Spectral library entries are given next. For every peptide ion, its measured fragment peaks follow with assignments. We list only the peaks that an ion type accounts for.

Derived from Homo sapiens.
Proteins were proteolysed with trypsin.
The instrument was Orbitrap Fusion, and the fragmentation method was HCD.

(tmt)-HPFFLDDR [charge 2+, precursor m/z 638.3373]
110.071  48.3 [imm(H)] / 120.081  10.6 [imm(F)] / 175.119  52.4 [y1] / 230.170  97.5 [intact tag] / 290.146  78.2 [y2] / 339.234  28.7 [a1] / 367.229  80.0 [b1] / 392.197  7.7 [int PFF]
611.348  8.8 [b3] / 758.417  6.8 [b4] / 892.420  5.7 [y7-NH3] / 909.447  100.0 [y7] / 986.531  33.0 [b6] / 1101.553  13.1 [b7]
Certainty: 0.98

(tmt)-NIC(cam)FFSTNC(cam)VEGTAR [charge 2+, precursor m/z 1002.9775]
120.081  8.2 [imm(F)] / 175.119  31.0 [y1] / 229.130  6.8 [y2-NH3] / 230.170  70.8 [intact tag] / 316.217  18.5 [a1] / 344.213  100.0 [b1] / 387.199  7.1 [y4-NH3] / 404.225  56.1 [y4]
429.302  39.8 [a2] / 457.297  45.4 [b2] / 533.269  11.4 [y5] / 589.333  11.5 [a3] / 617.328  55.2 [b3] / 632.336  8.7 [y6] / 736.403  15.2 [a4] / 764.397  33.6 [b4]
792.367  7.7 [y7] / 883.473  15.0 [a5] / 906.407  13.0 [y8] / 911.466  35.6 [b5] / 993.975  18.2 [prec-H2O(2+)] / 994.468  67.9 [prec-NH3(2+)] / 998.497  21.3 [b6] / 1007.457  18.3 [y9]
1094.490  40.4 [y10] / 1099.543  10.4 [b7] / 1213.593  17.6 [b8] / 1241.558  36.7 [y11] / 1373.620  12.5 [b9] / 1388.626  35.1 [y12] / 1472.688  7.5 [b10] / 1473.686  7.5 [b10 isotope]
1548.659  63.9 [y13] / 1601.734  16.5 [b11] / 1661.739  29.2 [y14]
Certainty: 0.99

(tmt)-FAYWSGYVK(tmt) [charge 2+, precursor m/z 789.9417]
120.081  9.6 [imm(F)] / 136.076  13.7 [imm(Y)] / 159.091  5.1 [imm(W)] / 230.170  100.0 [intact tag] / 349.243  11.2 [a1] / 376.276  54.7 [y1] / 377.238  31.8 [b1] / 420.281  6.6 [a2]
448.276  39.2 [b2] / 475.344  19.6 [y2] / 583.344  7.4 [a3] / 611.339  38.0 [b3] / 638.409  5.3 [y3] / 695.431  19.7 [y4] / 769.427  8.7 [a4] / 782.462  36.0 [y5]
797.419  19.7 [b4] / 884.452  9.4 [b5] / 941.476  8.5 [b6] / 968.541  34.7 [y6] / 1076.539  8.7 [a7] / 1104.533  13.3 [b7] / 1131.603  24.3 [y7] / 1202.643  25.9 [y8]
Certainty: 0.99

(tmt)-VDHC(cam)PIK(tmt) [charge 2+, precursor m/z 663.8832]
110.071  5.0 [imm(H)] / 230.170  71.8 [intact tag] / 253.093  3.3 [int DH] / 298.097  3.1 [int HC(cam)] / 301.243  15.6 [a1] / 329.238  19.2 [b1] / 376.276  37.6 [y1] / 413.123  4.9 [int DHC(cam)]
442.255  2.8 [y5(2+)] / 444.265  91.3 [b2] / 489.360  5.0 [y2] / 499.770  3.9 [y6(2+)] / 553.329  6.5 [a3] / 581.325  28.5 [b3] / 586.413  100.0 [y3] / 654.879  13.3 [prec-H2O(2+)]
713.361  18.1 [a4] / 741.356  40.6 [b4] / 746.444  42.5 [y4] / 838.404  3.8 [b5] / 883.503  58.7 [y5] / 923.499  6.3 [a6] / 951.493  12.2 [b6] / 998.530  25.7 [y6]
Certainty: 0.99

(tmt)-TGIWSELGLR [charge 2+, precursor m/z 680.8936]
158.092  19.0 [y1-NH3] / 159.092  10.1 [imm(W)] / 175.119  82.5 [y1] / 230.170  94.9 [intact tag] / 271.177  13.9 [y2-NH3] / 303.222  14.8 [a1] / 328.198  23.7 [y3-NH3] / 331.218  31.4 [b1]
388.240  23.3 [b2] / 441.281  13.2 [y4-NH3] / 458.309  66.9 [y4] / 473.329  29.4 [a3] / 501.323  43.2 [b3] / 671.890  46.4 [prec-H2O(2+)] / 672.391  52.2 [prec-H2O(2+) isotope] / 674.382  22.3 [y6]
687.402  34.8 [b4] / 774.435  27.7 [b5] / 860.464  52.7 [y7] / 875.482  21.7 [a6] / 903.478  100.0 [b6] / 1016.563  32.4 [b7] / 1030.568  66.0 [y9] / 1073.584  70.4 [b8]
1186.660  22.4 [b9]
Certainty: 0.99

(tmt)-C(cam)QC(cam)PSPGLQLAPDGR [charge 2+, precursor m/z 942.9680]
175.119  10.2 [y1] / 215.114  4.1 [y2-NH3] / 230.170  35.3 [intact tag] / 232.140  100.0 [y2] / 362.206  13.6 [a1] / 390.201  29.6 [b1] / 396.224  7.3 [int PGLQ] / 427.194  17.1 [y4-NH3]
444.220  30.4 [y4] / 490.264  8.6 [a2] / 515.257  18.1 [y5] / 518.260  26.9 [b2] / 628.343  9.3 [y6] / 650.296  32.7 [a3] / 678.291  50.1 [b3] / 756.401  7.5 [y7]
834.382  11.6 [a5] / 844.364  3.4 [b5-H2O] / 862.375  40.2 [b5] / 926.514  4.6 [y9] / 933.960  38.4 [prec-H2O(2+)] / 1006.535  4.2 [y10-NH3] / 1016.451  10.5 [b7] / 1023.558  32.9 [y10]
1101.541  8.1 [a8] / 1110.586  7.5 [y11] / 1129.533  17.9 [b8] / 1207.644  66.9 [y12] / 1257.592  23.3 [b9] / 1342.673  4.1 [a10] / 1367.675  20.4 [y13] / 1370.675  18.0 [b10]
1413.724  4.0 [a11] / 1441.715  29.2 [b11] / 1478.702  7.0 [y14-NH3] / 1495.728  12.2 [y14] / 1653.794  24.8 [b13]
Certainty: 0.99